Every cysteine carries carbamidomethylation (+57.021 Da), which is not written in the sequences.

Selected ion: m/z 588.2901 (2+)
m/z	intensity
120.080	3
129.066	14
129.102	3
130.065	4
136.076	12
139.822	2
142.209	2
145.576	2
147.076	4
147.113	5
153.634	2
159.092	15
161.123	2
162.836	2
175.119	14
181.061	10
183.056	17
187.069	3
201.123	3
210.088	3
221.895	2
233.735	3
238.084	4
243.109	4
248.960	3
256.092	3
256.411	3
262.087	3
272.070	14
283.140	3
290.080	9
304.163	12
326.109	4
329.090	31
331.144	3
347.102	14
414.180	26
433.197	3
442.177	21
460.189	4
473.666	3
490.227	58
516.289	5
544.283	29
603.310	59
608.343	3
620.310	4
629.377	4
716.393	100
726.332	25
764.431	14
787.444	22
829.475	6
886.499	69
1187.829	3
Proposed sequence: ECGILLGEER, 0.99
Theoretical neutral mass: 1174.5652 Da
Precursor mass error: +0.4 ppm
Explained intensity: 60%
Bond coverage: 7 of 9
Protein match: Cation-transporting ATPase (LOC113498179, A0A7E5W062)
Measured neutral mass: 1174.566 Da
Stretches of unproven order: E1-C2, G7-E8
Fragment annotation:
- y1, 175.119
- GE internal, 187.069
- a2, 262.087
- b2-H2O, 272.070
- b2, 290.080
- y2, 304.163
- b3-H2O, 329.090
- CGI internal, 331.144
- b3, 347.102
- b4-H2O, 442.177
- b4, 460.189
- y4, 490.227
- y5, 603.310
- y6, 716.393
- y7, 829.475
- y8, 886.499

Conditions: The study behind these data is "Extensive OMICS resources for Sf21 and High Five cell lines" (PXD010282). The study's record names Spodoptera frugiperda and Trichoplusia ni. Experimental condition: strain: High Five; material: cells; extract: tryptic peptides, high pH reversed-phase prefractionated; method: MaxQuant Andromeda peak list, HCD FTMS. Digestion enzyme: trypsin. Fragment peaks have been charge-reduced to 1+ wherever their charge could be determined.